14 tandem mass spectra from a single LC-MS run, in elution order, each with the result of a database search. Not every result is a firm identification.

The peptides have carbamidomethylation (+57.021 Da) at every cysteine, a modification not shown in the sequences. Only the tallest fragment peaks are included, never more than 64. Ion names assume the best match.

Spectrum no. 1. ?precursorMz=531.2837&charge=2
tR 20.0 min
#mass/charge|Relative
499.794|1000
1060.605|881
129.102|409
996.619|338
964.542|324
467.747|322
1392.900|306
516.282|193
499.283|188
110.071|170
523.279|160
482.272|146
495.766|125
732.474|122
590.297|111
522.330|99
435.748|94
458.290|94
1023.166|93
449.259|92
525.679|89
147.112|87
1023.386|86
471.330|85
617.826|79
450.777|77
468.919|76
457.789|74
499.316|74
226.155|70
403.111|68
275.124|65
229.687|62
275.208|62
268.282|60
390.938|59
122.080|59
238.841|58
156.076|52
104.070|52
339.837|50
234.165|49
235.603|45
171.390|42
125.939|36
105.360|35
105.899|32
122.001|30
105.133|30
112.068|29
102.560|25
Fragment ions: none made
Likeliest peptide: no reliable match

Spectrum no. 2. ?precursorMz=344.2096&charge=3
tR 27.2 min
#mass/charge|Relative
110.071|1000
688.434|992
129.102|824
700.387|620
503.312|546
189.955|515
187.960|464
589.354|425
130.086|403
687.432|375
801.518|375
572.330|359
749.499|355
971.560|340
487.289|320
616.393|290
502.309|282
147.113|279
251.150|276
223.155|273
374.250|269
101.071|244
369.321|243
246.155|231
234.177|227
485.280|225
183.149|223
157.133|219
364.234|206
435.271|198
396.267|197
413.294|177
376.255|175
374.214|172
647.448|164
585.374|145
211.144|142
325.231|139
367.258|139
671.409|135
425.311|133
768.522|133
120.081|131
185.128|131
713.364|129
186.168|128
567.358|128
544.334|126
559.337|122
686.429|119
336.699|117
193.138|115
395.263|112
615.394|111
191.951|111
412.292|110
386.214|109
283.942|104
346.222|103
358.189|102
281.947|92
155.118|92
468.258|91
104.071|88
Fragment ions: none made
Likeliest peptide: no reliable match
Seems to contain ions of: KVLALQARK, charge 3, m/z 342.90; its peaks: y1 at 147.113, y3 at 374.250, b4 at 412.292, y4 at 502.309, y5 at 615.394, y6 at 686.429

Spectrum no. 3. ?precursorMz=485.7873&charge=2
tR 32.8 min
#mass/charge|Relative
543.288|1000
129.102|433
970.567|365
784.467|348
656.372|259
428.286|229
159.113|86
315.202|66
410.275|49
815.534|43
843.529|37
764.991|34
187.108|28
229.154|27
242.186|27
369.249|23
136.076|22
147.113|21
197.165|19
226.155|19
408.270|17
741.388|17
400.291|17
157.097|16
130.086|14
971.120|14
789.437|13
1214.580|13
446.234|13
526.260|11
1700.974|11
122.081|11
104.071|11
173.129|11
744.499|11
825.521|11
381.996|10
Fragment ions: y5 at 543.288, y6 at 656.372, y7 at 784.467, b2 at 187.108, b3 at 315.202, b4 at 428.286, y2-H2O at 226.155, y5-NH3 at 526.260, b4-H2O at 410.275, a2 at 159.113, a4 at 400.291, precursor at 970.567, internal KL at 242.186
Likeliest peptide: VSKLNQGKP (high, 85%); else something unlisted (very low, 15%)

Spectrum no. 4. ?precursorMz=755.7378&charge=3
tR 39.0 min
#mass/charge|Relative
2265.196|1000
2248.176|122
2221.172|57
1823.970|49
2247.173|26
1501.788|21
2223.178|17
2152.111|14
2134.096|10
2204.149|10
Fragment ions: y12 at 1501.788, b16 at 1823.970, b18 at 2134.096, precursor at 2265.196
Likeliest peptide: PAPRRGEPHVTRRTPDYFL (low, 60%); else something unlisted (low, 40%)

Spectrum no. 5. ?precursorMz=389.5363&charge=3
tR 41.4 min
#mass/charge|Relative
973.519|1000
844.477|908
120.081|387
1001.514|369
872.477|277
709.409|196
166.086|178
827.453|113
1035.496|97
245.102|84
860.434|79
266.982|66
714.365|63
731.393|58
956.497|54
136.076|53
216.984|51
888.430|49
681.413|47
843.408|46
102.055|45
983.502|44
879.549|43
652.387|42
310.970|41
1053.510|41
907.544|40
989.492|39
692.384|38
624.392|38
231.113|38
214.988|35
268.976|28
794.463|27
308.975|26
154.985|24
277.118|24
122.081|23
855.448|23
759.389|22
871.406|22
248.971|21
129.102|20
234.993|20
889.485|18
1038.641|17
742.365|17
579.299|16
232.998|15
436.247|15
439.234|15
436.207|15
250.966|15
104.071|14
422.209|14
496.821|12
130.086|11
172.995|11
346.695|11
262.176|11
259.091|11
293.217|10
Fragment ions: y1 at 166.086, y8 at 1053.510, b4 2+ at 262.176, b5 at 652.387, b6 at 709.409, b7 at 872.477, b8 at 1001.514, y2-H2O at 277.118, y8-H2O at 1035.496, b6-NH3 at 692.384, b6-NH3 2+ at 346.695, b7-NH3 at 855.448, b8-H2O at 983.502, a5 at 624.392, a6 at 681.413, a7 at 844.477, a8 at 973.519, internal PRREGY at 759.389, immonium E at 102.055, immonium F at 120.081, immonium Y at 136.076
Likeliest peptide: LPRREGYEF (high, 95%)

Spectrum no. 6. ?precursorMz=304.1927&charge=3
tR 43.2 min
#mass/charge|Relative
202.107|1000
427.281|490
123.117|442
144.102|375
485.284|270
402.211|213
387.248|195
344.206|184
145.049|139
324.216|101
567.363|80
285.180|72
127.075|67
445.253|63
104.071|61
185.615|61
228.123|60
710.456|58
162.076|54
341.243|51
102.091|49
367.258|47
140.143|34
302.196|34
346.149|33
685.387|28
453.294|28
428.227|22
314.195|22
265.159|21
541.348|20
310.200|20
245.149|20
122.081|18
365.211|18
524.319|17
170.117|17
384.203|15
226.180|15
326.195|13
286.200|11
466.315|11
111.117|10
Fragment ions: none made
Likeliest peptide: unknown

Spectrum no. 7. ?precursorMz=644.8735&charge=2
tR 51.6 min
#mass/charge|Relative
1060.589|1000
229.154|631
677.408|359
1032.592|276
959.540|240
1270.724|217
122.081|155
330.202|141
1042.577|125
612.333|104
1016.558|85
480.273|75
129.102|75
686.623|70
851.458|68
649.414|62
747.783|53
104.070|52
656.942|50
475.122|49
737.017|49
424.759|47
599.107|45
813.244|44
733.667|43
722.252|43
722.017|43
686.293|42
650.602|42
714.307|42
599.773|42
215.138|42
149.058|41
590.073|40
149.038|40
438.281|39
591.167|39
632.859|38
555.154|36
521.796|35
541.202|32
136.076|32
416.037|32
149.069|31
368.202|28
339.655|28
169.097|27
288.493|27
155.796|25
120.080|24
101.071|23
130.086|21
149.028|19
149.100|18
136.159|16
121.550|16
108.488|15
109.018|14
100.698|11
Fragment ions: y2 at 229.154, y3 at 330.202, y6 at 612.333, y9 at 851.458, b2 at 169.097, b4 at 438.281, b7 at 677.408, b10 at 959.540, b10 2+ at 480.273, b11 at 1060.589, b11-H2O at 1042.577, b11-H2O 2+ at 521.796, a7 at 649.414, a11 at 1032.592, immonium Q at 101.071
Likeliest peptide: APLRPAAPGQTPL (high, 90%)

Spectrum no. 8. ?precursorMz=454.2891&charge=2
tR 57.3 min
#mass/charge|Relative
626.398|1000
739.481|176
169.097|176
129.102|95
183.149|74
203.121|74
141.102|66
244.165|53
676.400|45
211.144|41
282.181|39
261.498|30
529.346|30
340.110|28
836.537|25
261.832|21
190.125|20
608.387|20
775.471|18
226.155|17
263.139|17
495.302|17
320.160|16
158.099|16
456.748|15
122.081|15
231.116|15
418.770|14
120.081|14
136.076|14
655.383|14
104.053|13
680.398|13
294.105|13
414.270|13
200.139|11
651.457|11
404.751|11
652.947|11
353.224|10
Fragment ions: y5 at 529.346, y6 at 626.398, y7 at 739.481, y8 at 836.537, y8 2+ at 418.770, b2 at 169.097, b3 at 282.181, a2 at 141.102, internal PL-CO at 183.149, internal PL at 211.144, internal PGRAI at 495.302
Likeliest peptide: APLPGRAIL (high, 90%)

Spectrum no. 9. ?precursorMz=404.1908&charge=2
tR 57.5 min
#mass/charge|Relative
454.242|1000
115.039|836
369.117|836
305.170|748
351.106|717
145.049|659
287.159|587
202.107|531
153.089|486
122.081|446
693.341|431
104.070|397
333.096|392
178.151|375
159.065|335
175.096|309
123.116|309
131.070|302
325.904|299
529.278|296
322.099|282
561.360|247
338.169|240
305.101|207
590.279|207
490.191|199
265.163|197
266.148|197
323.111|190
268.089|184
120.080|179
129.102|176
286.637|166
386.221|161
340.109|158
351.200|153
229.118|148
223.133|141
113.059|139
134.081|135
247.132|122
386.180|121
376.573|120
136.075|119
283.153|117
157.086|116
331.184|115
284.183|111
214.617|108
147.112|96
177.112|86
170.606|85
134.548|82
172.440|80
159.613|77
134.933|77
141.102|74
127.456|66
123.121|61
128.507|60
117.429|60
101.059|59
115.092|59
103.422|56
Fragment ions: none made
Likeliest peptide: unidentified

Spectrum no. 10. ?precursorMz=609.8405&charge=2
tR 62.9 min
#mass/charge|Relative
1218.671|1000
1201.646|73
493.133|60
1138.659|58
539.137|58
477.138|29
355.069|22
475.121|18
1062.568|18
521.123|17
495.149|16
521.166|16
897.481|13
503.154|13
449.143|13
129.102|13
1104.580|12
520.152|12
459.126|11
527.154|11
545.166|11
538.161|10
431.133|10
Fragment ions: y8 at 1062.568, precursor at 1218.671
Likeliest peptide: RLFEWVVNR (very low, 30%); else something unlisted (moderate, 70%)

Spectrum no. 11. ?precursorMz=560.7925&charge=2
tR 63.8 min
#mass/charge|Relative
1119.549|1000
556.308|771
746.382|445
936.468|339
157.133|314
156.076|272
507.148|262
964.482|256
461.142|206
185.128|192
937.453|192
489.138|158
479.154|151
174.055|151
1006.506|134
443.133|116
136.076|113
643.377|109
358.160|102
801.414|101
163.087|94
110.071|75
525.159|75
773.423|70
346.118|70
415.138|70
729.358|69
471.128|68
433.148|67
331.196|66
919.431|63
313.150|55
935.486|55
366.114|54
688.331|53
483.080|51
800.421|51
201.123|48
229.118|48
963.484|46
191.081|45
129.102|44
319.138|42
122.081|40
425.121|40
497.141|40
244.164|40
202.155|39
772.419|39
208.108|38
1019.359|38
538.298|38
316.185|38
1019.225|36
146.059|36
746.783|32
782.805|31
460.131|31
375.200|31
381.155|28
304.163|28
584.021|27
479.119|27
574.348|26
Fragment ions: none made
Likeliest peptide: no peptide assigned

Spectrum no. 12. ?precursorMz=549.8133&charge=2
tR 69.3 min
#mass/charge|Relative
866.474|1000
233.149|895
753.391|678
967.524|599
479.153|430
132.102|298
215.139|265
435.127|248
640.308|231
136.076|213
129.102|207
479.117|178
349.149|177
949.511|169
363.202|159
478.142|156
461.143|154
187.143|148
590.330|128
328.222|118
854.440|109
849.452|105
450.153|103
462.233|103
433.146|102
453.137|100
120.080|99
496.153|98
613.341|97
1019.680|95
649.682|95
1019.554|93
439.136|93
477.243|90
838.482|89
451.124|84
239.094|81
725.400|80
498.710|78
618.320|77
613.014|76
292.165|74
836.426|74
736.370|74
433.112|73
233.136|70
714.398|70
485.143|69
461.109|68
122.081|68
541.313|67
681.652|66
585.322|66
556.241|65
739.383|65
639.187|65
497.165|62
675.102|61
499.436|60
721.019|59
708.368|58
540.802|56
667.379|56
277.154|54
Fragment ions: y1 at 132.102, y2 at 233.149, b2 at 292.165, b4 at 477.243, b5 at 640.308, b6 at 753.391, b7 at 866.474, b8 at 967.524, y2-H2O at 215.139, y3-H2O at 328.222, b6-NH3 at 736.370, b7-NH3 at 849.452, b8-H2O at 949.511, a6 at 725.400, a7 at 838.482, precursor-H2O 2+ at 540.802, internal YI at 277.154, internal GQY at 349.149, internal GQYI at 462.233, immonium Y at 136.076
Likeliest peptide: YKGQYILTL (high, 95%)

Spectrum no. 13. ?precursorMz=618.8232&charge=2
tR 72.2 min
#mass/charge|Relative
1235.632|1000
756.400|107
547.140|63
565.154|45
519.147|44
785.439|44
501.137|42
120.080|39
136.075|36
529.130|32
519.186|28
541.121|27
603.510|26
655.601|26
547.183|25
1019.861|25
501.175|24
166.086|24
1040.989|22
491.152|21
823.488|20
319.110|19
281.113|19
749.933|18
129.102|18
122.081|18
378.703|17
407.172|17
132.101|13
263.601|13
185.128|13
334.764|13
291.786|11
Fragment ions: none made
Likeliest peptide: unidentified

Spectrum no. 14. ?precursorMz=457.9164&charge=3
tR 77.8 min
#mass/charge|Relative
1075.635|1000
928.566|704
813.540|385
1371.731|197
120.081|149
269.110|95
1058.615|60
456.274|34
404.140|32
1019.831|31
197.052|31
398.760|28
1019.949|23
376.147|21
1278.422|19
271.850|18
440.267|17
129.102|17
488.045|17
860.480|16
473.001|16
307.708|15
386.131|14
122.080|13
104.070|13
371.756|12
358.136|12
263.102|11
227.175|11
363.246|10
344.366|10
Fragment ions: none made
Likeliest peptide: no peptide assigned

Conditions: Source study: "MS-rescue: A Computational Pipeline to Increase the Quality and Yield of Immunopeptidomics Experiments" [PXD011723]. This sample is of Homo sapiens origin. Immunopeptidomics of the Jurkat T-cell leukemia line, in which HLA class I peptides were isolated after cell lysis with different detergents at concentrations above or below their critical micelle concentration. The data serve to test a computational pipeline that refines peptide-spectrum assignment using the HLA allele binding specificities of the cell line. Keep in mind that nobody digested this sample with a protease before measuring it. The spectra were recorded on Orbitrap Fusion Lumos.